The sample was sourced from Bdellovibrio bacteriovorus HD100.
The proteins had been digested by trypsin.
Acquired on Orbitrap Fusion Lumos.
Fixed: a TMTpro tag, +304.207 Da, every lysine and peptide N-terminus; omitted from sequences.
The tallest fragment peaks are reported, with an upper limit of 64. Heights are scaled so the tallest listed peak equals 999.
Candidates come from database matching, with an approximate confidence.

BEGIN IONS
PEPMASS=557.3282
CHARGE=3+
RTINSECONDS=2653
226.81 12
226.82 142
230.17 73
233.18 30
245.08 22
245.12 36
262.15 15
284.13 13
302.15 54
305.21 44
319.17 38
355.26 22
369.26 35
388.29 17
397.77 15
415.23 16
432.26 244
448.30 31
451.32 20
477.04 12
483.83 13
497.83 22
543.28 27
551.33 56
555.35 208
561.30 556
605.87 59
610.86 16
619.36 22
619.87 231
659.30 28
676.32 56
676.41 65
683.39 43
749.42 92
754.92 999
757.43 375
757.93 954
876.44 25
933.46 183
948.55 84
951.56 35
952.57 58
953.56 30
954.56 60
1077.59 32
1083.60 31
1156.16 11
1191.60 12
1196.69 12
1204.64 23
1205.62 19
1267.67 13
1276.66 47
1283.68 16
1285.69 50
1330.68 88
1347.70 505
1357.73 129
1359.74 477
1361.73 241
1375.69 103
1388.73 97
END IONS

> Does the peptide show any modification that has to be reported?
No modifications to list.

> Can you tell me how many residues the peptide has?
It contains 10 residues.

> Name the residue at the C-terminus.
Arginine (R)

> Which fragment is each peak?
y2 = 262.15 | y3 = 319.17 | y4 = 432.26 | y5 = 561.30 | y6 = 676.32 | y8 = 876.44 | y9 = 933.46 | b1^2 = 369.26 | b2^2 = 397.77 | b3^2 = 448.30 | b4^2 = 497.83 | b5^2 = 555.35 | b6^2 = 619.87 | b7^2 = 676.41 | y2-17 = 245.12 | y3-17 = 302.15 | y4-17 = 415.23 | y5-18 = 543.28 | y6-17 = 659.30 | b6-18^2 = 610.86 | prec-18^3 = 551.33 | cleaved tag = 305.21

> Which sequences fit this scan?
{"KGTVDELGSR": "99%"}

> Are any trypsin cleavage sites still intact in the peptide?
missed=1; after K1.

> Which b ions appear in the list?
b1, b2, b3, b4, b5, b6 and b7.